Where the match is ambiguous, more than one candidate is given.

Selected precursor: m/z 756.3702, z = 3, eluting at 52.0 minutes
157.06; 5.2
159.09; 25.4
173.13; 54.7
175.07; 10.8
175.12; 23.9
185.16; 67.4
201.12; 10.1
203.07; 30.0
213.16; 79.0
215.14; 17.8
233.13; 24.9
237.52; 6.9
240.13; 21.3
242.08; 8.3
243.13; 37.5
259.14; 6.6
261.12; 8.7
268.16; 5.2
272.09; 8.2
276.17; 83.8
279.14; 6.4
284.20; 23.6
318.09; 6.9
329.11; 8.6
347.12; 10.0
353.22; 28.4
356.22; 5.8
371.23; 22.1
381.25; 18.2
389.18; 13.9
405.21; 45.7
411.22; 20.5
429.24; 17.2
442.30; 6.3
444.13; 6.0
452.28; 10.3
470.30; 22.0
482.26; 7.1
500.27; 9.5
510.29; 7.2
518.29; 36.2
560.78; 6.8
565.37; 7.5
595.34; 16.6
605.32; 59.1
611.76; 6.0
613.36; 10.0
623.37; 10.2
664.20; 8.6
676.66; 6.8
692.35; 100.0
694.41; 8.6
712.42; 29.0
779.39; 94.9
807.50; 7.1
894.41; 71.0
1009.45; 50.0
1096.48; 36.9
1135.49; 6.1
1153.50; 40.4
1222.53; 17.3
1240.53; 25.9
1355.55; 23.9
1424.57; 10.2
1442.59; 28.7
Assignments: 175.12 -> y1; 276.17 -> y2; 405.21 -> y3; 518.29 -> y4; 605.32 -> y5; 692.35 -> y6; 779.39 -> y7; 894.41 -> y8; 1009.45 -> y9; 1096.48 -> y10; 1153.50 -> y11; 1240.53 -> y12; 1355.55 -> y13; 1442.59 -> y14; 213.16 -> b2; 284.20 -> b3; 371.23 -> b4; 470.30 -> b5; 712.42 -> b7; 259.14 -> y2-NH3; 1135.49 -> y11-H2O; 611.76 -> y12-H2O 2+; 1424.57 -> y14-H2O; 353.22 -> b4-H2O; 452.28 -> b5-H2O; 565.37 -> b6-H2O; 694.41 -> b7-H2O; 807.50 -> b8-H2O; 185.16 -> a2; 442.30 -> a5; 157.06 -> int SS-H2O; 173.13 -> int IS-CO; 175.07 -> int SS; 201.12 -> int IS; 203.07 -> int SD; 215.14 -> int LE-CO; 243.13 -> int LE; 318.09 -> int SDD; 347.12 -> int SDSG; 356.22 -> int LEI; 429.24 -> int SVLE
Candidates:
* VLASVLEISDSGSDDSSSLETR (99%)
Modified residues: none
Precursor error: +3.3 ppm
Matched intensity: 82%
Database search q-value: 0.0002
Neutral mass: 2266.089 Da

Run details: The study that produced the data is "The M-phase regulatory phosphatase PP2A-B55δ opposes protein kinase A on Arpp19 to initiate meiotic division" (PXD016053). Organism of origin: Xenopus laevis. Proteins were proteolysed with trypsin. What were the spectra measured on? Q Exactive Plus.